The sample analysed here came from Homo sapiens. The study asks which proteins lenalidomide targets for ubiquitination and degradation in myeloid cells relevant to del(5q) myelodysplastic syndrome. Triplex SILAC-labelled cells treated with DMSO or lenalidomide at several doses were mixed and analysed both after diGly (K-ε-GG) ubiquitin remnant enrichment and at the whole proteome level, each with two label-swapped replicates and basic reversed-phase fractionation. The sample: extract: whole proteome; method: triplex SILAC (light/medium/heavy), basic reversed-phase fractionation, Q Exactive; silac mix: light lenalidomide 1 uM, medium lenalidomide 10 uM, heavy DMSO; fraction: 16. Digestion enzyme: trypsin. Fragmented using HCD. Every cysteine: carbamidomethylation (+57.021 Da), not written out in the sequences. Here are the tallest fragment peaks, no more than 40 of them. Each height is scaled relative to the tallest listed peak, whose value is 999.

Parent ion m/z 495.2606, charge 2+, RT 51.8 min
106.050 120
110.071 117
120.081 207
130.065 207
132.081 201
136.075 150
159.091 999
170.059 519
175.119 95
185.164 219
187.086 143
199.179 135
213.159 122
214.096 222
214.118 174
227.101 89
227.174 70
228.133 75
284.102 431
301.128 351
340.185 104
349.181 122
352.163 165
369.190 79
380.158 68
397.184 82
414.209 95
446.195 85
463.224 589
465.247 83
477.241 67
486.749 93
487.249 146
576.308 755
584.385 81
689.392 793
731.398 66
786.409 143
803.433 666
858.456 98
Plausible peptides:
1) WNLLNSSR | 99%
Chemical formula: C43H68N14O13 | Monoisotopic mass: 988.5090 Da | Error: -2.4 ppm | Explained intensity: 62% | Cleavages seen: 6 of 7 | Protein match: Eukaryotic elongation factor 2 kinase (EEF2K, O00418) | Protein positions: 486-493
Fragment matches:
106.050 120 none
110.071 117 none
120.081 207 none
130.065 207 none
132.081 201 none
136.075 150 none
159.091 999 imm. W
170.059 519 none
175.119 95 y1
185.164 219 none
187.086 143 none
199.179 135 int(LL-CO)
213.159 122 none
214.096 222 none
214.118 174 none
227.101 89 none
227.174 70 int(LL)
228.133 75 int(NL)
284.102 431 b2-NH3
301.128 351 b2
340.185 104 none
349.181 122 y3
352.163 165 none
369.190 79 none
380.158 68 none
397.184 82 b3-NH3
414.209 95 b3
446.195 85 y4-NH3
463.224 589 y4
465.247 83 none
477.241 67 none
486.749 93 parent-NH3 2+
487.249 146 none
576.308 755 y5
584.385 81 none
689.392 793 y6
731.398 66 none
786.409 143 y7-NH3
803.433 666 y7
858.456 98 none